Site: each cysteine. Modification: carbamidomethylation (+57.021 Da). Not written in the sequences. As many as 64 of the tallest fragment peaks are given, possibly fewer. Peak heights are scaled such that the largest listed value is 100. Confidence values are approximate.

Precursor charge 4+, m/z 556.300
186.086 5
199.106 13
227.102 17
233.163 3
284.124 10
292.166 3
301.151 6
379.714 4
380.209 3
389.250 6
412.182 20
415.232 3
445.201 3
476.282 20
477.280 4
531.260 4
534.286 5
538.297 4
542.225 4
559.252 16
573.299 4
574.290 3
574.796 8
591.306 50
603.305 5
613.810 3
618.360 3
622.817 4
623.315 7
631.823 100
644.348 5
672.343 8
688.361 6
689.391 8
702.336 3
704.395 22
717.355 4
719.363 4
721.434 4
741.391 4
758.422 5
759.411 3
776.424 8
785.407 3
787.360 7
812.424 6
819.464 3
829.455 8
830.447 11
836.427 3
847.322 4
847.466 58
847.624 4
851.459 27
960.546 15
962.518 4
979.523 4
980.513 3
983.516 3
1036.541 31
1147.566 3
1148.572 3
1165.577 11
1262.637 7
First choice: YKVLNASAIPEGQFIDSK[+114.0429]K
P(correct): 0.99
Mods: a diglycine remnant of ubiquitin on K18; Molecular formula: C100H160N26O31; Calculated mass: 2221.1743 Da; Cleavages seen: 14 of 18; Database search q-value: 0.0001; Precursor neutral mass: 2221.171 Da; Residues the ladder does not order: Y1-K2, V3-N5, K18-K19
Labelled peaks:
  186.086 internal NA
  199.106 internal PE-28
  227.102 internal PE
  284.124 internal PEG
  292.166 b2
  379.714 b7-18^2
  380.209 b7-17^2
  389.250 y2
  412.182 internal PEGQ
  415.232 b8-18^2
  445.201 internal DSK[+114.0429]
  476.282 y3
  559.252 internal PEGQF
  573.299 y4-18
  574.290 y4-17
  591.306 y4
  618.360 b5
  622.817 y10-18^2
  623.315 y10-17^2
  631.823 y10^2
  644.348 y17^3
  688.361 y11^2
  689.391 b6
  704.395 y5
  758.422 b7-18
  759.411 b7-17
  776.424 b7
  829.455 b8-18
  830.447 b8-17
  847.466 b8
  851.459 y6
  960.546 b9
  979.523 y7
  1036.541 y8
  1147.566 y9-18
  1148.572 y9-17
  1165.577 y9
  1262.637 y10

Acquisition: organism=Mus musculus. Experimental condition: material: tibialis anterior muscle (pooled); extract: diGly (K-ε-GG) ubiquitin remnant peptide enrichment. The protease used was trypsin. The mass spectrometer used was Orbitrap Fusion Lumos, with HCD as the fragmentation method.